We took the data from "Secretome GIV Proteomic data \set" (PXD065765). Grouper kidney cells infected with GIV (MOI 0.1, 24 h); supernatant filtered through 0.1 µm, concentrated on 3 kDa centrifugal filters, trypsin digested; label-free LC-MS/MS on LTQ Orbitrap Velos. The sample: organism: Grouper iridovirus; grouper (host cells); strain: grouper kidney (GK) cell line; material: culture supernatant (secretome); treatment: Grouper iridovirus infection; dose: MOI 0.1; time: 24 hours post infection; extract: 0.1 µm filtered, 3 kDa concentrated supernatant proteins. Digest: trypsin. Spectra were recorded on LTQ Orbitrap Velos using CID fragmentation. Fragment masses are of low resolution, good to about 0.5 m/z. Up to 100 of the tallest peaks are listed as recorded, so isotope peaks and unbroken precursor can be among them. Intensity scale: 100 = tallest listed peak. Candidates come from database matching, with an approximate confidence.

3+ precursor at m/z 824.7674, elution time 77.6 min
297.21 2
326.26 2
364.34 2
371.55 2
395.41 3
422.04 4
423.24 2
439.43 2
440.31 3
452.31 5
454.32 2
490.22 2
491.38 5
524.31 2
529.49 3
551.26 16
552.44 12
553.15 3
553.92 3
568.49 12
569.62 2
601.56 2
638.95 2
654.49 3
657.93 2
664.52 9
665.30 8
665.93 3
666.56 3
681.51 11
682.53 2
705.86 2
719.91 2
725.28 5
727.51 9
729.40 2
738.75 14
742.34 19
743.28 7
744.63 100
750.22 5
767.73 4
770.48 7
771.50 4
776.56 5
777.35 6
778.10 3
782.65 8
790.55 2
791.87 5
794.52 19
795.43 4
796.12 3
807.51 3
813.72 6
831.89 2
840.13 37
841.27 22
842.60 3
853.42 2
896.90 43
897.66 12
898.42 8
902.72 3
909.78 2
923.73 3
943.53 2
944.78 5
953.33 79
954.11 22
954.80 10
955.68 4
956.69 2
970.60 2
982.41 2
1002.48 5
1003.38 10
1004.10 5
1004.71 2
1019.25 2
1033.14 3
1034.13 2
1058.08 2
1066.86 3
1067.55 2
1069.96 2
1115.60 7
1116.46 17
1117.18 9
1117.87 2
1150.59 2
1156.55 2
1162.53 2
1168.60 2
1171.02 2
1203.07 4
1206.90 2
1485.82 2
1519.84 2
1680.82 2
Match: AGNPEVILPVPAFNVINGGSHAGNK
Probability: 99%
Competing matches: none close
Molecular formula: C110H174N32O33; Calculated monoisotopic mass: 2471.2921 Da; Bond coverage: 6 of 24
Explained peaks: 364.34 = y8++, 452.31 = b5-NH3, 551.26 = b6-NH3, 568.49 = b6, 569.62 = b6 iso1, 664.52 = b7-NH3, 681.51 = b7, 682.53 = b7 iso1, 727.51 = y8, 742.34 = y15++, 794.52 = b8, 795.43 = b8 iso1, 840.13 = y17++, 896.90 = y18++, 953.33 = y19++, 954.80 = y10, 955.68 = y10 iso1